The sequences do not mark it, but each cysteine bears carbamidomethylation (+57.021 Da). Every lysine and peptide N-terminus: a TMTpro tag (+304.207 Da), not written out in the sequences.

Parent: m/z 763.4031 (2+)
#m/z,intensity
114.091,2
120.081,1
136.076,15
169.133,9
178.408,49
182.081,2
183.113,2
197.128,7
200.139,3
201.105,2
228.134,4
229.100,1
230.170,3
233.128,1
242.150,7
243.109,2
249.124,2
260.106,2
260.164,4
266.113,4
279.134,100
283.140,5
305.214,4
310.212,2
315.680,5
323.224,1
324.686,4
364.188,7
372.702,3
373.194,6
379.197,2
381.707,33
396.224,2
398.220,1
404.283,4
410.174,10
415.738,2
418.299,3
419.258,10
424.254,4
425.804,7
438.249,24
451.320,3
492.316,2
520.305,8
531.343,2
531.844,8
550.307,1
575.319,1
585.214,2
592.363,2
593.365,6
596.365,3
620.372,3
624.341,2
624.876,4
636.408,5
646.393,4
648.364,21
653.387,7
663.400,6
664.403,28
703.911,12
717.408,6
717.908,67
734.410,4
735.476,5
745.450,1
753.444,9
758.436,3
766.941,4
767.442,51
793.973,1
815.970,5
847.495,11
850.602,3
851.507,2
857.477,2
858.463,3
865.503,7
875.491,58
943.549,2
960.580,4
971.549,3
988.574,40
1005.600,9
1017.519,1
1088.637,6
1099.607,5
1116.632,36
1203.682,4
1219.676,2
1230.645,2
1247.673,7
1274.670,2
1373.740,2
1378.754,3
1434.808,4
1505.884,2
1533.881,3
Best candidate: NTQNLLQMPY
Estimated probability: 99%
Formula: C61[13C]7H109N15[15N]2O20S | Calculated mass: 1524.7931 Da | Error: -1.0 ppm | Explained intensity: 40% | Bond coverage: 8 of 9 | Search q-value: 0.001 | Neutral mass: 1524.792 Da | Residues the ladder does not order: N4-L5
Interpreted peaks: 136.08: immonium Y, 182.08: y1, 279.13: y2, 305.21: intact tag, 410.17: y3, 419.26: b1, 520.31: b2, 620.37: a3, 648.36: b3, 847.50: a5, 857.48: b5-H2O, 858.46: b5-NH3, 875.49: b5, 960.58: a6, 971.55: b6-NH3, 988.57: b6, 1088.64: a7, 1099.61: b7-NH3, 1116.63: b7, 1219.68: a8, 1230.65: b8-NH3, 1247.67: b8

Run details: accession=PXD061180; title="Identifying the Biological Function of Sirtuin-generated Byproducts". The analysed material came from Homo sapiens. Conditions of this sample: strain: HCT116; material: cell lysate; extract: soluble fraction after 48-58 °C heat gradient; multiplexed treatments: water control, O-acetyl-ADP-ribose, ADP-ribose, nicotinamide, NAD, AMP (1 mM each). Proteolytic enzyme: trypsin. The instrument was Orbitrap Fusion Lumos, and the fragmentation method was HCD.